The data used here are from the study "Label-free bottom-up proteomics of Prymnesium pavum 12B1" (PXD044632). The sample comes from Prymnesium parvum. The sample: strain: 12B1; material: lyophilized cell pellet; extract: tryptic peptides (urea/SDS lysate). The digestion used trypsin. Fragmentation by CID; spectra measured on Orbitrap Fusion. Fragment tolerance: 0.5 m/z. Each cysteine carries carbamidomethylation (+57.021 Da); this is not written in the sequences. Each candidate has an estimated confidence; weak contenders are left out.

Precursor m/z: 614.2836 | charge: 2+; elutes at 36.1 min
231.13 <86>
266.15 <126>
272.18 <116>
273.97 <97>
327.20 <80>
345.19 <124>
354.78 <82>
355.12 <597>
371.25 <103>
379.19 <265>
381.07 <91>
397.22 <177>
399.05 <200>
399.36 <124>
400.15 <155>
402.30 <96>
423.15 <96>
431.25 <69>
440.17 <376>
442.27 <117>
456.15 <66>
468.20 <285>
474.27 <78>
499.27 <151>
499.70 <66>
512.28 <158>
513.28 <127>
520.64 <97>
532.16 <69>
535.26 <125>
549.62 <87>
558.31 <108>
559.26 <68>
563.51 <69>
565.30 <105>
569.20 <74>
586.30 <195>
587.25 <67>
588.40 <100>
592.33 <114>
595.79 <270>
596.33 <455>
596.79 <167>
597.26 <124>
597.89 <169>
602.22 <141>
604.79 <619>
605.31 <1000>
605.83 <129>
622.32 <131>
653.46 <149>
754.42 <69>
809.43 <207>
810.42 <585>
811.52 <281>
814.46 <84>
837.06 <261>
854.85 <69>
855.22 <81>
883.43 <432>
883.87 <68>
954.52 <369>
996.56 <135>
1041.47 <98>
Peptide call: LCAETGQSSFK
Match probability: 99%
Modified residues: only the fixed ones; Chemical formula: C51H82N14O19S; Monoisotopic mass: 1226.5601 Da; Precursor mass error: -6.1 ppm; Protein: Amino acid transporter transmembrane domain-containing protein (AB1Y20_002948, A0AB34JAI7); Protein positions: 144-154; Observed mass: 1226.553 Da; Order not fixed by the main ion series: L1-C2, S9-K11
Fragment ions: p-H2O^2 (605.31); y5 (596.33); y8 (883.43); y9 (954.52); y4 (468.20); y6 (653.46); b3 (345.19); y8^2 (442.27); b2 (273.97); y3 (381.07); b3-H2O or y6^2 (327.20); b4 (474.27); y7 (754.42); b4-H2O (456.15)